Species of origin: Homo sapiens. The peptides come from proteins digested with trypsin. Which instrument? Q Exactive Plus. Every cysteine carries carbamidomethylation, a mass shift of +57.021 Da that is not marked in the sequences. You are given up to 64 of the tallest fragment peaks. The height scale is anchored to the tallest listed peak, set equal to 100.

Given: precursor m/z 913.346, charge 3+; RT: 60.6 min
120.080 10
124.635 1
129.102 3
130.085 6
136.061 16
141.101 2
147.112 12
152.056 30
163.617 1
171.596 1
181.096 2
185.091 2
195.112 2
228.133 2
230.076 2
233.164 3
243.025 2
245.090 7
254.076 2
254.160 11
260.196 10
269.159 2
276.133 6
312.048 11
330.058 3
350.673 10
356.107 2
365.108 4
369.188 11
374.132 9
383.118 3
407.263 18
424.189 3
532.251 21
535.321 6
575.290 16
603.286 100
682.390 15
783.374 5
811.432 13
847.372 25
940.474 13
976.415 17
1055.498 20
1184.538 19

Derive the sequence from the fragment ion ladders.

Precursor: m/z 913.346; charge: 3+; neutral mass: 2737.016 Da.

From the C-terminus, the y series, with water plus one proton (19.018) as its origin:
y1 147.112: +128.094 = K
y2 260.196: +113.084 = L/I
y3 407.263: +147.067 = F
y4 535.321: +128.058 = Q
y5 682.390: +147.069 = F
y6 811.432: +129.042 = E
y7 940.474: +129.042 = E
y8 1055.498: +115.024 = D
y9 1184.538: +129.040 = E
Final y -> MH+: 1553.49 = an open gap

In the b series, reading runs from the N-terminus and begins at a proton (1.007):
b2 254.160: +253.153 = maybe P + R; order not shown
b3 369.188: +115.028 = D
b4 532.251: +163.063 = Y
b5 603.286: +71.035 = A
b7 847.372: +244.086 = maybe D + E, or M(+15.99) + P; order not shown
b8 976.415: +129.043 = E

Across the two ladders, b 976.415 to the complement of y 1184.538: 578.08 = an open gap

The steps fix {253.153}DYA{244.086}E{578.08}EDEEFQFLK, where a mass stands for residues that they leave open. Mass does not tell L from I, so L stands for either.

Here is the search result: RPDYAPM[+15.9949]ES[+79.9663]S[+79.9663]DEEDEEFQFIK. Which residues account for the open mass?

- RP: calculated 253.154, observed 253.153
- PM[+15.9949]: calculated 244.088, observed 244.086
- S[+79.9663]S[+79.9663]DE: calculated 578.066, observed 578.08
Peptide mass: 2737.018 Da (calculated).

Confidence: 0.99
Peak labels: 120.080: immonium F, 129.102: y(1)-H2O, 130.085: y(1)-NH3, 147.112: y(1), 254.160: b(2), 260.196: y(2), 276.133: int(FQ), 350.673: b(6)++, 369.188: b(3), 407.263: y(3), 424.189: b(7)++, 532.251: b(4), 535.321: y(4), 575.290: a(5), 603.286: b(5), 682.390: y(5), 783.374: b(7)-CH4SO, 811.432: y(6), 847.372: b(7), 940.474: y(7), 976.415: b(8), 1055.498: y(8), 1184.538: y(9)